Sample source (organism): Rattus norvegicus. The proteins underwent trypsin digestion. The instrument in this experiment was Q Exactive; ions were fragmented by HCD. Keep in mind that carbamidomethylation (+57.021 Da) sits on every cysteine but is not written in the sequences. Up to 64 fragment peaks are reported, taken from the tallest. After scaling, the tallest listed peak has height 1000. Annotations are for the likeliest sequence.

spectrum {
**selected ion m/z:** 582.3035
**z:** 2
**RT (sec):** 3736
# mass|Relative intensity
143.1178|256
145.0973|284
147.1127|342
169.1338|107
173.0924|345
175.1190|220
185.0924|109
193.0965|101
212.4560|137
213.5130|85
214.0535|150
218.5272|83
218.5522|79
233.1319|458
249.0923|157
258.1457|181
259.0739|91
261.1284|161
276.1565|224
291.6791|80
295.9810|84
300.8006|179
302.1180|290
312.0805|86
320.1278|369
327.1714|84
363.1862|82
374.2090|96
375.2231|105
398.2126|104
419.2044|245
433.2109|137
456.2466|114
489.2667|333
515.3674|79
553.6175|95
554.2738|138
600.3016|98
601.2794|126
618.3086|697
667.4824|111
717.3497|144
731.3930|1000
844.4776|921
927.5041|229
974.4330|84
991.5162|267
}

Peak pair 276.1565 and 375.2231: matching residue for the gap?
gap=99.0666; residue=valine (V); residue mass=99.0684

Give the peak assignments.
- y1+ +K, 147.11
- y2+ +E, 276.16
- y3+ +V, 375.22
- y4+ +N, 489.27
- y5+ +E, 618.31
- y6+ +I, 731.39
- y7+ +L, 844.48
- y8+ +M[Oxidation], 991.52
- b2+ +AT, 173.09
- b3+ +M[Oxidation], 320.13
- b4+ +L, 433.21
- y2-H2O+, 258.15
- y5-H2O+, 600.30
- y5-NH3+, 601.28
- b3-H2O+, 302.12
- a2+, 145.10
- internal-M[Oxidation]L-CO, 233.13
- internal-TM[Oxidation], 249.09
- internal-M[Oxidation]L, 261.13
- internal-M[Oxidation]LI, 374.21
- internal-IENV, 456.25

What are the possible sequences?
ATM[Oxidation]LIENVEK
How sure: 0.99
Alternative assignments: none

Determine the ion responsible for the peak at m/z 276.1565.
m/z 276.1565 is labelled y2+, which refers to the last 2 residues (EK), charge 1+.

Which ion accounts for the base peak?
The peak at m/z 731.3930 is assigned to y6+, which represents the last 6 residues (IENVEK), charge 1+.

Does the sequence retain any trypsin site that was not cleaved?
No missed sites.

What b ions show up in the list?
b2, b3 and b4.